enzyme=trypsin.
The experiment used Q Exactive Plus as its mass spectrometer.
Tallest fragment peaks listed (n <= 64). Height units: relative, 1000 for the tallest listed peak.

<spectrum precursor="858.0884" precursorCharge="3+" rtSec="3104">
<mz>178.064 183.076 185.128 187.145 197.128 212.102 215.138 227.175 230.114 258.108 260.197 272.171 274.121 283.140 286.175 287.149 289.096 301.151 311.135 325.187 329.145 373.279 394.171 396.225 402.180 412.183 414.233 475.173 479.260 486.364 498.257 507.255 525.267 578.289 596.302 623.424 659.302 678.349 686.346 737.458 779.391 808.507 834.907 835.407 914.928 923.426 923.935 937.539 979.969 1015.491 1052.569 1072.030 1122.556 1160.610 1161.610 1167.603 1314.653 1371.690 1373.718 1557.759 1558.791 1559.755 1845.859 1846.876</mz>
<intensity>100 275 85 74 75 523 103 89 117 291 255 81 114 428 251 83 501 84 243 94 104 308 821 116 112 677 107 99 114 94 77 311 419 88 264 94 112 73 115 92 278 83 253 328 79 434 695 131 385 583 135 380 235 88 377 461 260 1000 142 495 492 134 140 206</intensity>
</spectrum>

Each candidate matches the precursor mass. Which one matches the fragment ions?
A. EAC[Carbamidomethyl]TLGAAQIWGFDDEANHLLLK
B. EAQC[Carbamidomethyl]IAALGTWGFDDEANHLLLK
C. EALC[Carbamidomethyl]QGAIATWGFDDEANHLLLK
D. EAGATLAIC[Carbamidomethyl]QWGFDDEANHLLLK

(D)
b and y ions matched: 16 for A, 18 for B, 16 for C and 23 for D.

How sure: 99%
Assigned peaks:
ion	m/z
y2	260.197
y3	373.279
y3^2+	187.145
y4	486.364
y5	623.424
y6	737.458
y7	808.507
y8	937.539
y9	1052.569
y10	1167.603
y11	1314.653
y12	1371.690
y12^2+	686.346
y13	1557.759
y13^2+	779.391
y15	1845.859
y15^2+	923.426
y16^2+	979.969
y18^2+	1072.030
y19^2+	1122.556
b3	258.108
b4	329.145
b10	1015.491
y14-NH3^2+	834.907
y15-NH3^2+	914.928
b2-H2O	183.076
b4-H2O	311.135
b5-H2O	412.183
b6-H2O	525.267
b7-H2O	596.302
a3	230.114
a4	301.151
int(LA)	185.128
int(TL-H2O)	197.128
int(TL)	215.138
int(LL)	227.175
int(IC[Carbamidomethyl])	274.121
int(ATL)	286.175
int(C[Carbamidomethyl]Q)	289.096
int(IC[Carbamidomethyl]Q)	402.180
int(C[Carbamidomethyl]QW)	475.173
y14-NH3^2+ iso1	835.407
y15^2+ iso1	923.935
y15 iso1	1846.876